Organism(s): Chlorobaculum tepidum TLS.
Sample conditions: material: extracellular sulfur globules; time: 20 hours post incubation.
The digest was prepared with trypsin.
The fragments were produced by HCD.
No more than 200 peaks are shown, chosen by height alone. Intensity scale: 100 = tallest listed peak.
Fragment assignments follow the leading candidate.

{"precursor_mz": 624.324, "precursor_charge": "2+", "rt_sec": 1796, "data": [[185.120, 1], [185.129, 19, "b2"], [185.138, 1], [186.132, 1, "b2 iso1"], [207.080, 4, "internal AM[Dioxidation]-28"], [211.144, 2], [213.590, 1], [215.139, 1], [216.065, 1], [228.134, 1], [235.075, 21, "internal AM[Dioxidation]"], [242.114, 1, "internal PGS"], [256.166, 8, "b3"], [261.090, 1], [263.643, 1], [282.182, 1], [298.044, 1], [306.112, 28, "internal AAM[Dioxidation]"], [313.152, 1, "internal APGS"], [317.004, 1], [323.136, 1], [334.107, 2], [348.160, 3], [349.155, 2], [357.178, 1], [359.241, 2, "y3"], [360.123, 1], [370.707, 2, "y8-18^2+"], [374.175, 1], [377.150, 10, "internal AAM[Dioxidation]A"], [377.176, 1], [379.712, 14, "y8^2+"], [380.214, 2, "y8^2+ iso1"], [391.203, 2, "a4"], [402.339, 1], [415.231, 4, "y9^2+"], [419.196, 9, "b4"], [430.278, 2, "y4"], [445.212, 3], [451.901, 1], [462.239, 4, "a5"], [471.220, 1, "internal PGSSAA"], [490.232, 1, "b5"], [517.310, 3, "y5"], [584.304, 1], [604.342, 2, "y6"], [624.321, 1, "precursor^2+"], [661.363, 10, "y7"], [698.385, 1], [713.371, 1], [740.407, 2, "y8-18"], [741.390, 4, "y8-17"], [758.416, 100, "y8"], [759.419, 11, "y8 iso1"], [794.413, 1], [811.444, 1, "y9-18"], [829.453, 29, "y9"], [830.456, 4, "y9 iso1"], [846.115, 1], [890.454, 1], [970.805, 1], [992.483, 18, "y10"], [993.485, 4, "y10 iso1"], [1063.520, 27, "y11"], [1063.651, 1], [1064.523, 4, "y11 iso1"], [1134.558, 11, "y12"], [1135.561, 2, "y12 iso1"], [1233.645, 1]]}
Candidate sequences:
1) IAAM[Dioxidation]APGSSAAIR: 90%
Mods: dioxidation on M4
Theoretical neutral mass: 1246.6340 Da
Explained intensity: 92%
Bonds covered: 10 of 12
Organism: Chlorobaculum tepidum
Measured neutral mass: 1246.633 Da
Order not fixed by the main ion series: A11-R13